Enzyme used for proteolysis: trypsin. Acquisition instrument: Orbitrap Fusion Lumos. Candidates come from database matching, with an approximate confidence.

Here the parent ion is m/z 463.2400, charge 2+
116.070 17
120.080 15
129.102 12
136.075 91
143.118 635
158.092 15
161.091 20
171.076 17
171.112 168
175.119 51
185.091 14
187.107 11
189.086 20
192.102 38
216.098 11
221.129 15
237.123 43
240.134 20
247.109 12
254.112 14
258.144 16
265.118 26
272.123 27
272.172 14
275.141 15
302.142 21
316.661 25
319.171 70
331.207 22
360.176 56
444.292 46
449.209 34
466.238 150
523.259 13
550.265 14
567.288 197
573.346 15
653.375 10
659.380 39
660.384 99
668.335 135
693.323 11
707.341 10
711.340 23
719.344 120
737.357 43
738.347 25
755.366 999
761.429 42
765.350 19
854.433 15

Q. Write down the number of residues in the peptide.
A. 9 residues.

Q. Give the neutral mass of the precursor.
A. 924.465 Da, from (m/z − 1.00728) × 2.

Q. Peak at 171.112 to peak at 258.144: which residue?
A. A difference of 87.032 is observed; it matches serine (S), residue mass 87.032.

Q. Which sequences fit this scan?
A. AVSTTFGSR
Match probability: 0.99
Other candidates: n/a

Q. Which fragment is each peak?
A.
- 755.366: y7
- 143.118: a2
- 567.288: y5
- 171.112: b2
- 466.238: y4
- 668.335: y6
- 319.171: y3
- 175.119: y1
- 737.357: y7-H2O
- 449.209: y4-NH3
- 738.347: y7-NH3
- 302.142: y3-NH3
- 161.091: int. ST-CO
- 189.086: int. ST
- 240.134: b3-H2O
- 171.076: int. ST-H2O
- 258.144: b3
- 120.080: imm F
- 275.141: y5-H2O++
- 158.092: y1-NH3
- 854.433: y8
- 550.265: y5-NH3
- 187.107: int. VS

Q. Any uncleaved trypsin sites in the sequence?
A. It has none.

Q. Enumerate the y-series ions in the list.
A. y1, y3, y4, y5, y6, y7 and y8.

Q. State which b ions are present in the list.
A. b2 and b3.

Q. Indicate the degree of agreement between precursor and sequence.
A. The mass error is -1.1 ppm, as the calculated m/z is 463.2405.